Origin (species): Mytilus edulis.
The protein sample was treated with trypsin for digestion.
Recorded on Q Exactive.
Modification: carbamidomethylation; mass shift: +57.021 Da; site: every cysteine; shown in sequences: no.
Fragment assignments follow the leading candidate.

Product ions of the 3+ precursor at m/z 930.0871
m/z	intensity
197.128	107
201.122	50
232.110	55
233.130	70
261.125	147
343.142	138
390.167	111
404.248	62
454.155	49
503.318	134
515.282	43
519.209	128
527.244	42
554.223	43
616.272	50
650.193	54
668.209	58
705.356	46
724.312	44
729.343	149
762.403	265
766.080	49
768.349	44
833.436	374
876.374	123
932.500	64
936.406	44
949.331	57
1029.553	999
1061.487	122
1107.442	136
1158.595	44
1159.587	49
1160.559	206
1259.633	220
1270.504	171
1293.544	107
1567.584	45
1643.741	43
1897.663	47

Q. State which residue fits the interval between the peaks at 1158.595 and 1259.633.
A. The step is 101.038; threonine (T) has residue mass 101.048 and matches it.

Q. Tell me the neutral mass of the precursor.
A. By the relation M = (m/z − 1.00728) × 3, M is 2787.239 Da.

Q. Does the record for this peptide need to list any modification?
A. Yes. Modification(s): oxidation on M1 and oxidation on M7.

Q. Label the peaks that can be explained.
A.
404.248 → y4
503.318 → y5 +V
762.403 → y8 +GSD
833.436 → y9 +A
932.500 → y10 +V
1029.553 → y11 +P
515.282 → y11^2
1158.595 → y12 +E
1259.633 → y13 +T
261.125 → b2 +M(ox)L
390.167 → b3 +E
519.209 → b4 +E
616.272 → b5 +P
729.343 → b6 +L
876.374 → b7 +M(ox)
1107.442 → b9 +CA
1270.504 → b10 +Y
197.128 → b2-CH4SO
233.130 → a2
201.122 → int(VT)
527.244 → int(PVAGSD)

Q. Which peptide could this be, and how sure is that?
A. M(ox)LEEPLM(ox)CAYCVTEPVAGSDVSGIK 0.99

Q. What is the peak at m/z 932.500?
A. The signal at m/z 932.500 is annotated y10: the last 10 residues (VAGSDVSGIK), charge 1+.